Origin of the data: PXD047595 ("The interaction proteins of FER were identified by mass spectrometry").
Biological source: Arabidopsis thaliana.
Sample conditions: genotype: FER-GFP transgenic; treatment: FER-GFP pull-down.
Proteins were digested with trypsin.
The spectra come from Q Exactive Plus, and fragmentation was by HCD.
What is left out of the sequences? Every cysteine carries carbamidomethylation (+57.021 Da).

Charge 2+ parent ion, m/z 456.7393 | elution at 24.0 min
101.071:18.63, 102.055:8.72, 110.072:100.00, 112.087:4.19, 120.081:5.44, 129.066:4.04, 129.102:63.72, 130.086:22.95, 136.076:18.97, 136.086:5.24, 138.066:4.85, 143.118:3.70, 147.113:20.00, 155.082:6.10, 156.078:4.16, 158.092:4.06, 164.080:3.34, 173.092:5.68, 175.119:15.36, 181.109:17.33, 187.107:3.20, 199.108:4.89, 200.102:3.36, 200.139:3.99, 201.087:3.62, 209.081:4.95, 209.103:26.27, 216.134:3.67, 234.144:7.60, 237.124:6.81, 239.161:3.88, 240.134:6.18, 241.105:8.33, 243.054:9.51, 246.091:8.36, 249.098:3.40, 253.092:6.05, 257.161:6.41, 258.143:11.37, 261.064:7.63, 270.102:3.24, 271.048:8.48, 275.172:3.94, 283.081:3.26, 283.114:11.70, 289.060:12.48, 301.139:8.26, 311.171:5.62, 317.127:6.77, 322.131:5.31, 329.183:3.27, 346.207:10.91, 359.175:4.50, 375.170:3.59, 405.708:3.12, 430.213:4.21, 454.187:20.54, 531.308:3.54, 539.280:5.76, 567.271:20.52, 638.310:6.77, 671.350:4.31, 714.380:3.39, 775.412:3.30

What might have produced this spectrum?
1. HAMNIAQK (0.99)

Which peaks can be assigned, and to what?
101.071: imm(Q), 110.072: imm(H), 129.102: y1-H2O, 130.086: y1-NH3, 147.113: y1, 181.109: a2, 200.102: int(AQ), 209.103: b2, 246.091: int(MN), 257.161: y2-H2O, 258.143: y2-NH3, 275.172: y2, 317.127: int(AMN), 322.131: b3-H2O, 329.183: y3-NH3, 346.207: y3, 359.175: int(MNI), 375.170: b7-NH3^2, 430.213: int(AMNI), 454.187: b4, 539.280: a5, 567.271: b5, 638.310: b6, 775.412: y7

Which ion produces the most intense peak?
m/z 110.072 is identified as imm(H), representing the immonium ion of histidine.

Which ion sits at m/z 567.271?
The m/z 567.271 peak is b5, meaning the first 5 residues (HAMNI), charge 1+.

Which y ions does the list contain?
y1, y2, y3 and y7.